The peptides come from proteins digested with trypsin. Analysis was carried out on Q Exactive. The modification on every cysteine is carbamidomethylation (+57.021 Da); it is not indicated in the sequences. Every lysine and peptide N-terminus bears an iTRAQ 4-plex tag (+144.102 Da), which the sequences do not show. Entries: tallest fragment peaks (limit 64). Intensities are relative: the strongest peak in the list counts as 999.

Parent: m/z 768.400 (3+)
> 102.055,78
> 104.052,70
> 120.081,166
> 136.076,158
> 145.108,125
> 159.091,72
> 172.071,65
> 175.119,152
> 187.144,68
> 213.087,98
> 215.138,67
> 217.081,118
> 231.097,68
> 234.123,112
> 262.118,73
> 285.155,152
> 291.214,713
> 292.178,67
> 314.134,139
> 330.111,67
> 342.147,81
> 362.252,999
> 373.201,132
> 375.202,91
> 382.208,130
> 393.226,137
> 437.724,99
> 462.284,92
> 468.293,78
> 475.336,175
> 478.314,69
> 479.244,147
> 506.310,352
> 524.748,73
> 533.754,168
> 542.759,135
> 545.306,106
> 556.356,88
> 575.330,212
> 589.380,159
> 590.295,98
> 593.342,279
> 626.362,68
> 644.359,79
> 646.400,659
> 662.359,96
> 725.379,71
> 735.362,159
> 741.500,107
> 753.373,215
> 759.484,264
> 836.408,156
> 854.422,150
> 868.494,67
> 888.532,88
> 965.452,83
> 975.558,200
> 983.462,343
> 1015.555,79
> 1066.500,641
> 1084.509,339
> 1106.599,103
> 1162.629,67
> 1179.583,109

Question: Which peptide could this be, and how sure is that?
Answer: {"FTLSCTETLMSELGNIAK": "near certain, 99%"}

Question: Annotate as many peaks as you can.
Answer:
| m/z | ion |
|---|---|
| 362.252 | y2 |
| 291.214 | y1 |
| 646.400 | y5 |
| 1066.500 | b8-H2O |
| 506.310 | b3 |
| 983.462 | b7 |
| 1084.509 | b8 |
| 593.342 | b4 |
| 759.484 | y6 |
| 753.373 | b5 |
| 575.330 | b4-H2O |
| 975.558 | y8 |
| 475.336 | y3 |
| 120.081 | immonium F |
| 735.362 | b5-H2O |
| 589.380 | y4 |
| 836.408 | b6-H2O |
| 285.155 | internal-LGN |
| 854.422 | b6 |
| 393.226 | b2 |
| 145.108 | whole tag |
| 217.081 | internal-SE |
| 1179.583 | b9-H2O |
| 1106.599 | y9 |
| 213.087 | internal-TE-H2O |
| 888.532 | y7 |
| 965.452 | b7-H2O |
| 102.055 | immonium E |
| 725.379 | a5 |
| 104.052 | immonium M |
| 478.314 | a3 |
| 231.097 | internal-TE |
| 187.144 | internal-TL-CO |
| 215.138 | internal-TL |
| 292.178 | b1 |
| 172.071 | internal-GN |

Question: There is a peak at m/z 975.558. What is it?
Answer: For m/z 975.558, the assignment is y8: the last 8 residues (SELGNIAK), charge 1+.

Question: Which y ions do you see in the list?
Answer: y1, y2, y3, y4, y5, y6, y7, y8 and y9.